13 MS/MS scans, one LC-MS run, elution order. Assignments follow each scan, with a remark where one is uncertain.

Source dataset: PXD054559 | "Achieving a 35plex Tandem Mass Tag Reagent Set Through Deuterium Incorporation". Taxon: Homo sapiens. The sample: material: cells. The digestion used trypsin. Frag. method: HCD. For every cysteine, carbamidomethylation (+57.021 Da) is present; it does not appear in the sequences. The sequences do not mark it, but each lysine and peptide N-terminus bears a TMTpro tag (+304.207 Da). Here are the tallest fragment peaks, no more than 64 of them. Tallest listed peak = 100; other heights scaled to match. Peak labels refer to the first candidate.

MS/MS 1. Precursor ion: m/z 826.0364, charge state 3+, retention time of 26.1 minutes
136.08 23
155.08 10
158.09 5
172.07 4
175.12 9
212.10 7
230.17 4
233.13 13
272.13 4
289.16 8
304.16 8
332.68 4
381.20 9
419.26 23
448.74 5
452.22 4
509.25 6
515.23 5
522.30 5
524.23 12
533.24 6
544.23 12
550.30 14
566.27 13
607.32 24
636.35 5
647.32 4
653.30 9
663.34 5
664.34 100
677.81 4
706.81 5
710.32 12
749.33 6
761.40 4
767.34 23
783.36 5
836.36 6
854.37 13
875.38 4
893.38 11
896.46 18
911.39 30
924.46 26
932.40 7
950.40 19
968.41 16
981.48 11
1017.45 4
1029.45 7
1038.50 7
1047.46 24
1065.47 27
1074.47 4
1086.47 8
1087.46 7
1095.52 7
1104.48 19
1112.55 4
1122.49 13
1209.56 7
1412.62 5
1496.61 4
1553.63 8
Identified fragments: nothing assigned
Peptide: not identified

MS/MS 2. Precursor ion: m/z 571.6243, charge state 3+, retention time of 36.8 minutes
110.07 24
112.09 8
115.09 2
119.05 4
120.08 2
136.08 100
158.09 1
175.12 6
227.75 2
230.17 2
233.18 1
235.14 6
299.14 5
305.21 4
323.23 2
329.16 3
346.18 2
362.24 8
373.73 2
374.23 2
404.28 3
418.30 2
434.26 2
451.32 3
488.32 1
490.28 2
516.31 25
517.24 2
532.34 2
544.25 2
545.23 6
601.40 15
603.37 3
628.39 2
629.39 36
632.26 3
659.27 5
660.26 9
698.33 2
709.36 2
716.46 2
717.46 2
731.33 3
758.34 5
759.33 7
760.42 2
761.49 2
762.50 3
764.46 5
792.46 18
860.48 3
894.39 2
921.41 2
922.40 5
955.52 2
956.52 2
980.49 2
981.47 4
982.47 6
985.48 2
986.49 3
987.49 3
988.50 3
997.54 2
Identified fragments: 136.08: Y immonium | 629.39: b4+ | 516.31: b3+ | 792.46: b5+ | 601.40: a4+ | 362.24: b1+ | 112.09: R-NH3 immonium | 175.12: y1+ | 545.23: y5-NH3+ | 764.46: a5+ | 659.27: y6+ | 758.34: y7+ | 305.21: whole tag | 329.16: y3-NH3+ | 544.25: y5-H2O+ | 956.52: b6+ 13C | 921.41: y8+ | 346.18: y3+ | 955.52: b6+ | 158.09: y1-NH3+ | 488.32: a3+
Peptide: GPGLYYVD[Dehydrated]SEGNR
Reliability: 45%
Next best: GPGLYYVDS[Dehydrated]EGNR 25%; GPGLYYVDSE[Dehydrated]GNR 15%

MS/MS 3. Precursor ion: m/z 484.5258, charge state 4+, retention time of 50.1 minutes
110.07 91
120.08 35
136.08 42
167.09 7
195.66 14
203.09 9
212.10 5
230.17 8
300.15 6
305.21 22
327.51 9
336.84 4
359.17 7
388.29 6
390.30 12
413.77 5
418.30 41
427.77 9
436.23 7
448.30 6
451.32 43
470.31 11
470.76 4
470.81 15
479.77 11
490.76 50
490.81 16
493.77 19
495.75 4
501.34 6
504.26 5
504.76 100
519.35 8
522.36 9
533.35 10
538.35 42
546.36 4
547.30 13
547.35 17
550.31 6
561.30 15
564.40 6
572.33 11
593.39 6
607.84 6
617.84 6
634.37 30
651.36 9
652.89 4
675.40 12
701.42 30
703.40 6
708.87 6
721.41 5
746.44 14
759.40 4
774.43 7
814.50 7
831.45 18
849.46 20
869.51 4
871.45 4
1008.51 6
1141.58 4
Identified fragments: nothing assigned
Peptide: unknown

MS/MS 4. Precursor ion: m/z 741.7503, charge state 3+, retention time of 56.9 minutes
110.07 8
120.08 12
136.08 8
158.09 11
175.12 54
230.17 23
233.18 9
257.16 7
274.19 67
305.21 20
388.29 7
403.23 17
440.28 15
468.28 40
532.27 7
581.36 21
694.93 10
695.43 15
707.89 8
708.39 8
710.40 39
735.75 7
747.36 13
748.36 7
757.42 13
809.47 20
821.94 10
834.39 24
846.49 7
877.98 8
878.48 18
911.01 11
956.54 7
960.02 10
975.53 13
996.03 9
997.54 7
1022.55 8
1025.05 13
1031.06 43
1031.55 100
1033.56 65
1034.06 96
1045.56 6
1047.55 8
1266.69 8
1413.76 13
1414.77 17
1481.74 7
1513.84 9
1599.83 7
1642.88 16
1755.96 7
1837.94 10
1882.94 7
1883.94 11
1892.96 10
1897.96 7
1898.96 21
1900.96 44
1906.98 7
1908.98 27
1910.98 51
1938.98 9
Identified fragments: 274.19: y2+ | 175.12: y1+ | 468.28: b1+ | 710.40: b3+ | 834.39: y7+ | 581.36: b2+ | 809.47: b4+ | 305.21: whole tag | 878.48: y12++ 13C | 1414.77: y9+ 13C | 403.23: y3+ | 440.28: a1+ | 695.43: b6++ 13C | 1413.76: y9+ | 747.36: y6+ | 120.08: F immonium | 158.09: y1-NH3+ | 694.93: b6++ | 1266.69: y8+ | 136.08: Y immonium | 877.98: y12++ | 735.75: precursor-NH3+++ | 956.54: b5+ | 257.16: y2-NH3+ | 532.27: y4+
Peptide: YIEVFKSSQEEVR at M+1
Reliability: 99%

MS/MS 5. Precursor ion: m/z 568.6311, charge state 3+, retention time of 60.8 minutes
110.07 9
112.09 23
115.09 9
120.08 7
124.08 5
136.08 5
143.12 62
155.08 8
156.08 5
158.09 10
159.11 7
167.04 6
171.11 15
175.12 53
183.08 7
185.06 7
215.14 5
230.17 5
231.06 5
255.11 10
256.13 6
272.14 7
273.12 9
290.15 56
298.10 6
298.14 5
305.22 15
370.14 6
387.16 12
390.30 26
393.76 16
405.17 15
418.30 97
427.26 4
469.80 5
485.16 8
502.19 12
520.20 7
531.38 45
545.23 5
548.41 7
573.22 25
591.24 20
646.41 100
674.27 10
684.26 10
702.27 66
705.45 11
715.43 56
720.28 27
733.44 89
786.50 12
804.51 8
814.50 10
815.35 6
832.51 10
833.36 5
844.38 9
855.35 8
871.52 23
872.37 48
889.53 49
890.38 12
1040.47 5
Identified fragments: nothing assigned
Peptide: no peptide assigned

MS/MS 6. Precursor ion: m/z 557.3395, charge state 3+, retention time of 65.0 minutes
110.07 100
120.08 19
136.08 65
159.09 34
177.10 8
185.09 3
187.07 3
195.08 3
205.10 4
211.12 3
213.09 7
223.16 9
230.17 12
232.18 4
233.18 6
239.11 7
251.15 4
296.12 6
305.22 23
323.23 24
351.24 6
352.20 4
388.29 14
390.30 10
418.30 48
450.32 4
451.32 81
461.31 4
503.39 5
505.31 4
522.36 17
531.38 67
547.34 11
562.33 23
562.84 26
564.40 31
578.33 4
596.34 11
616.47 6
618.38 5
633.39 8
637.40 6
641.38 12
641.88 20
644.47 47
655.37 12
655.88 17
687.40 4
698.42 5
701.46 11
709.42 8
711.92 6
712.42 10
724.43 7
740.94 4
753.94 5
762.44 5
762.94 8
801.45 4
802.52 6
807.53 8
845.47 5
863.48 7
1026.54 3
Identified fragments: 451.32: y1+ | 531.38: b2+ | 136.08: Y immonium | 418.30: b1+ | 644.47: b3+ | 305.22: whole tag | 522.36: y2+ | 390.30: a1+ | 807.53: b4+ | 633.39: y3-H2O+ | 863.48: y5+ | 616.47: a3+ | 845.47: y5-H2O+ | 503.39: a2+ | 1026.54: y6+
Peptide: LLIYET[Dehydrated]EAK
Reliability: 45%
Next best: LLIYETE[Dehydrated]AK 30%; LLIYE[Dehydrated]TEAK 15%

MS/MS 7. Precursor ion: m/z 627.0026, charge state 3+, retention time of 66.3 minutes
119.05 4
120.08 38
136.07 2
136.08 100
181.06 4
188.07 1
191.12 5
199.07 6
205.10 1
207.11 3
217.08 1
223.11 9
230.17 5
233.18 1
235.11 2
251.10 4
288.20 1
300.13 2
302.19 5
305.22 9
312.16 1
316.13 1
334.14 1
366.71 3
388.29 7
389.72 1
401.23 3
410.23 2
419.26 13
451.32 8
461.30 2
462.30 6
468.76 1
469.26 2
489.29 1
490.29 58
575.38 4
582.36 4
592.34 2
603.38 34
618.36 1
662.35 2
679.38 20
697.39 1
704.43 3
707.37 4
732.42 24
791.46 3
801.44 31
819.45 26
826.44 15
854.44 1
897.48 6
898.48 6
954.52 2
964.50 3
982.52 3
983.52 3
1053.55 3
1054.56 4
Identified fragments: 136.08: Y immonium | 490.29: b2+ | 120.08: F immonium | 603.38: b3+ | 801.44: b5-H2O+ | 819.45: b5+ | 732.42: b4+ | 679.38: y3+ | 826.44: y4+ | 419.26: b1+ | 305.22: whole tag | 223.11: internal-SY-CO | 451.32: y1+ | 898.48: y5+ 13C | 199.07: internal-ES-H2O | 897.48: y5+ | 462.30: a2+ | 582.36: y2+ | 575.38: a3+ | 1054.56: b7+ 13C | 251.10: internal-SY | 983.52: b6+ 13C | 791.46: a5+ | 1053.55: b7+ | 964.50: b6-H2O+ | 982.52: b6+ | 207.11: internal-YA-CO | 704.43: a4+ | 954.52: a6+ | 235.11: internal-YA | 662.35: y3-NH3+ | 316.13: internal-AFN[Ammonia-loss] | 217.08: internal-ES
Peptide: NALESYAFN[Ammonia-loss]MK
Reliability: 75%

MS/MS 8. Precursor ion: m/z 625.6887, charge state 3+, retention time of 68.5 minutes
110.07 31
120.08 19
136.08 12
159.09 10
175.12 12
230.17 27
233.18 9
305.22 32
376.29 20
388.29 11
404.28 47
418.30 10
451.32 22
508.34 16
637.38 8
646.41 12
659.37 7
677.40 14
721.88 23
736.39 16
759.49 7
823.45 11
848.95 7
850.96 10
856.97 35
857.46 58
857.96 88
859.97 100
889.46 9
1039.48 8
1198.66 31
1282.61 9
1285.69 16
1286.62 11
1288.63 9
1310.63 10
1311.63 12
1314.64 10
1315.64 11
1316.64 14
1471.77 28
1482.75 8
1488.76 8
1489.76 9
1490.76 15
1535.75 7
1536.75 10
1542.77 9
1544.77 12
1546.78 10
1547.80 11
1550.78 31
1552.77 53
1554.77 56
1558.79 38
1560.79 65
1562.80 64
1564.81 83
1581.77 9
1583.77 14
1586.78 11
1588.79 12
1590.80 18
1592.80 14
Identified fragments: 404.28: b1+ | 305.22: whole tag | 1198.66: y8+ | 1471.77: y10+ | 451.32: y1+ | 376.29: a1+ | 1285.69: y9+ | 736.39: y10++ | 508.34: y2+ | 677.40: b3+ | 159.09: W immonium | 889.46: y5+ | 637.38: y3+
Peptide: VWSPLVTEEGK with a sodium ion in place of a proton (+21.982 Da) (unlocalised)
Reliability: 90%

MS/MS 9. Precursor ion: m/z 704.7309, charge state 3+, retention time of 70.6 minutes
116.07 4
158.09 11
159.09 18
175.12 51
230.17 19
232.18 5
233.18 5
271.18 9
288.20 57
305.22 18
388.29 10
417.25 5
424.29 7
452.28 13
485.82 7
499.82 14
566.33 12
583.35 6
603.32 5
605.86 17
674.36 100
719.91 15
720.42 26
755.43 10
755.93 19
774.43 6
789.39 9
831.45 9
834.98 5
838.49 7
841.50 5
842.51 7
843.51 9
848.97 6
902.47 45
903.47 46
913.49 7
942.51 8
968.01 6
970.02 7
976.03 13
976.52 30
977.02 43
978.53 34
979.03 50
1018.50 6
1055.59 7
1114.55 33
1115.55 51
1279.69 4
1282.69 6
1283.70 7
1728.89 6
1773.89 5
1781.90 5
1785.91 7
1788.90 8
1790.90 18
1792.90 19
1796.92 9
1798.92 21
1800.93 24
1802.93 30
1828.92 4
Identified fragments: 674.36: y5+ | 288.20: y2+ | 175.12: y1+ | 903.47: y7+ 13C | 902.47: y7+ | 1114.55: y9+ | 720.42: b7++ 13C | 305.22: whole tag | 159.09: W immonium | 605.86: b5++ | 719.91: b7++ | 499.82: b3++ | 452.28: b1+ | 566.33: b2+ | 158.09: y1-NH3+ | 755.43: b8++ | 271.18: y2-NH3+ | 789.39: y6+ | 424.29: a1+ | 603.32: y4+ | 417.25: y3+
Peptide: FNKPDIDAWELR
Reliability: 99%

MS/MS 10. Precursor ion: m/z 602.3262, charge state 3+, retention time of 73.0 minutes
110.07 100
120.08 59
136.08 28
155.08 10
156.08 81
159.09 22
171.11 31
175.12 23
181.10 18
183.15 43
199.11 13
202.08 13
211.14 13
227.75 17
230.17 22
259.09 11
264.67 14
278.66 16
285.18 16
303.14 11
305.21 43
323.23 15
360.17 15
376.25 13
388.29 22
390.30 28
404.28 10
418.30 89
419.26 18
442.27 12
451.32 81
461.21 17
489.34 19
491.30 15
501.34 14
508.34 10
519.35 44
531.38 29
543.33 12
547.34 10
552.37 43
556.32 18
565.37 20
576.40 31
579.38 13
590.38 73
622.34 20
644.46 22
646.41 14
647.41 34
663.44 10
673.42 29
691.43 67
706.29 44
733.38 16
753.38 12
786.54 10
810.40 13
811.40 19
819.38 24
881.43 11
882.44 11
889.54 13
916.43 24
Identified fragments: 110.07: H immonium | 418.30: b1+ | 156.08: y1+ | 590.38: b3+ | 691.43: b4+ | 120.08: F immonium | 519.35: b2+ | 706.29: y7+ | 305.21: whole tag | 183.15: internal-PL-CO | 171.11: internal-LG | 673.42: b4-H2O+ | 390.30: a1+ | 916.43: y9+ | 819.38: y8+ | 181.10: internal-TP-H2O | 461.21: y4+ | 360.17: y3+ | 501.34: b2-H2O+ | 889.54: b6+ | 211.14: internal-PL | 199.11: internal-TP | 303.14: y2+ | 663.44: a4+
Peptide: LTATPTPLGGMTGFH
Reliability: 99%

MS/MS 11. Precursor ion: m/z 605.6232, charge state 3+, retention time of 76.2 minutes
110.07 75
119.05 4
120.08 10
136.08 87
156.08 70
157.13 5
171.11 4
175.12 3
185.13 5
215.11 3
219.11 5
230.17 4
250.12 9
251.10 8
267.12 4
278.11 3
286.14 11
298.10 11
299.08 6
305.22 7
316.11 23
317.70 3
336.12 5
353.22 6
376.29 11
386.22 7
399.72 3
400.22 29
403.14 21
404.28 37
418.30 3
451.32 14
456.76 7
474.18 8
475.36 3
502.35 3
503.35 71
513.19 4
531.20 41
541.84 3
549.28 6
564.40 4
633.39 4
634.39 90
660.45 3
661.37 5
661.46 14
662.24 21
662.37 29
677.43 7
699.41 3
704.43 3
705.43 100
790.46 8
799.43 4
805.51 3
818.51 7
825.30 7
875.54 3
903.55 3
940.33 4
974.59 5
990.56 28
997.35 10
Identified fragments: 705.43: b4+ | 634.39: b3+ | 136.08: Y immonium | 110.07: H immonium | 503.35: b2+ | 156.08: y1+ | 531.20: y5+ | 404.28: b1+ | 990.56: b7+ | 316.11: y2+ | 403.14: y3+ | 662.24: y6+ | 376.29: a1+ | 298.10: y2-H2O+ | 286.14: internal-LGD | 997.35: y9+ | 474.18: y4+ | 305.22: whole tag | 825.30: y7+ | 818.51: b5+ | 677.43: a4+ | 157.13: internal-AL-CO | 336.12: internal-GDY | 185.13: internal-AL | 513.19: y5-H2O+ | 171.11: internal-LG | 940.33: y8+ | 875.54: b6+ | 475.36: a2+
Peptide: VVMALGDYMGASCH
Reliability: 99%

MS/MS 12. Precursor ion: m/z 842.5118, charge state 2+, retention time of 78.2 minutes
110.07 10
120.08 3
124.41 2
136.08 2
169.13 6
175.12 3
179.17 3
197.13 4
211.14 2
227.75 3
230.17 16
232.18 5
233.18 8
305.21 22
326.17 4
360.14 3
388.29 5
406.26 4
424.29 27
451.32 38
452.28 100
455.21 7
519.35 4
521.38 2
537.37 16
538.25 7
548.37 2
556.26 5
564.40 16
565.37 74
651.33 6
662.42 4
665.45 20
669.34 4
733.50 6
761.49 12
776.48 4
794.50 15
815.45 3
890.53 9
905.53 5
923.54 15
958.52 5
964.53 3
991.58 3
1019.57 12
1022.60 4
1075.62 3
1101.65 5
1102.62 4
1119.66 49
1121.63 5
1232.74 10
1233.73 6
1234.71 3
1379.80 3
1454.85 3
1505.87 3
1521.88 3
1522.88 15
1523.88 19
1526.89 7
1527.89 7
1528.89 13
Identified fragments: 452.28: b1+ | 565.37: b2+ | 1119.66: y7+ | 451.32: y1+ | 424.29: a1+ | 305.21: whole tag | 665.45: y3+ | 564.40: y2+ | 537.37: a2+ | 794.50: y4+ | 923.54: y5+ | 761.49: b4+ | 1019.57: b6+ | 1232.74: y8+ | 890.53: b5+ | 455.21: internal-PVEE | 169.13: internal-PV-CO | 733.50: a4+ | 556.26: internal-PVEET | 1101.65: y7-H2O+ | 905.53: y5-H2O+ | 326.17: internal-PVE | 1022.60: y6+ | 197.13: internal-PV | 669.34: internal-PVEETL | 776.48: y4-H2O+ | 662.42: b3+ | 120.08: F immonium | 360.14: internal-EET | 991.58: a6+ | 211.14: internal-LP
Peptide: FLPVEETLK
Reliability: 99%

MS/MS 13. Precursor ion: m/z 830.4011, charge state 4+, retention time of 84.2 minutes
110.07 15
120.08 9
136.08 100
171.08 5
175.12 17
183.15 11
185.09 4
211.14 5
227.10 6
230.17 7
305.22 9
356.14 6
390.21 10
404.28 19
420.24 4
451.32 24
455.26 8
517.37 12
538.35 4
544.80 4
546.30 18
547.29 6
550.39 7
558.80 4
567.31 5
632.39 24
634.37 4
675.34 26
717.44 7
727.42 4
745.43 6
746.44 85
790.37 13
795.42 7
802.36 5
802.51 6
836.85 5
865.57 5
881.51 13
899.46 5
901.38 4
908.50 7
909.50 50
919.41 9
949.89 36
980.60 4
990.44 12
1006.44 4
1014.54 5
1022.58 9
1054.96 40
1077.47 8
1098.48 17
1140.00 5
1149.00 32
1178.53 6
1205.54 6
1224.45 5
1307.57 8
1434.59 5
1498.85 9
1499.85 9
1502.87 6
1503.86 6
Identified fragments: 136.08: Y immonium | 746.44: b4+ | 909.50: b5+ | 1054.96: y19++ | 949.89: y17++ | 1149.00: y21++ | 675.34: y6+ | 632.39: b3+ | 404.28: b1+ | 546.30: y5+ | 175.12: y1+ | 1098.48: y20++ | 790.37: y7+ | 881.51: a5+ | 990.44: y9+ | 517.37: b2+ | 183.15: internal-PL-CO | 390.21: y3+ | 1022.58: b6+ | 1499.85: b11-H2O+ | 919.41: y8+ | 305.22: whole tag | 1307.57: y12+ | 1077.47: y10+ | 356.14: internal-PEE | 227.10: internal-PE | 1205.54: y22++ | 1178.53: y11+ | 211.14: internal-PL | 1140.00: y21-H2O++ | 836.85: y15++ | 901.38: y16++ | 1006.44: y18++ | 185.09: internal-SP
Peptide: VLDNYLTSPLPEEVDETSAEDEGVSQR with a sodium ion in place of a proton (+21.982 Da) (unlocalised)
Reliability: 90%